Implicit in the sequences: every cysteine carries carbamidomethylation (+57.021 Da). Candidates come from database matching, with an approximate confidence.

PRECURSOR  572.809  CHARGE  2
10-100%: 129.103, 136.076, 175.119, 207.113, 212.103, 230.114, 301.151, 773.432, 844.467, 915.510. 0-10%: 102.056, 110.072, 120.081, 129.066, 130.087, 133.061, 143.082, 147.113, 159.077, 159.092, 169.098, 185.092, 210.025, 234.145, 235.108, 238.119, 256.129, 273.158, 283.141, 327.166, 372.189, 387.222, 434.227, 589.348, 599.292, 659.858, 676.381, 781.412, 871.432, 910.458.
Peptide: ASAAAPSPFVAR - secure, 99%
Chemical formula: C51H81N15O15; Calculated mass: 1143.6037 Da; Intensity explained: 64%; Bond coverage: 7 of 11; From protein: 60S ribosomal protein L7a (Tb08.29O4.590, Q57VM1); Protein's organism: Trypanosoma brucei
Labelled peaks: 175.119 [y1]; 589.348 [y5]; 676.381 [y6]; 773.432 [y7]; 387.222 [y7++]; 844.467 [y8]; 915.510 [y9]; 159.077 [b2]; 230.114 [b3]; 301.151 [b4]; 372.189 [b5]; 212.103 [b3-H2O]; 283.141 [b4-H2O]; 273.158 [a4]; 143.082 [int. AA]; 169.098 [int. AP]; 185.092 [int. PS]; 238.119 [int. APS-H2O]; 256.129 [int. APS]; 327.166 [int. AAPS]; 120.081 [immonium F]

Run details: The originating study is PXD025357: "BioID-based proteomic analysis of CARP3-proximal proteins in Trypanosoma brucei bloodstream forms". This sample is of Trypanosoma brucei origin. Proteins were subjected to digestion with trypsin. Measured on Q Exactive. Where isotope peaks gave a fragment's charge, it was converted to its singly charged m/z.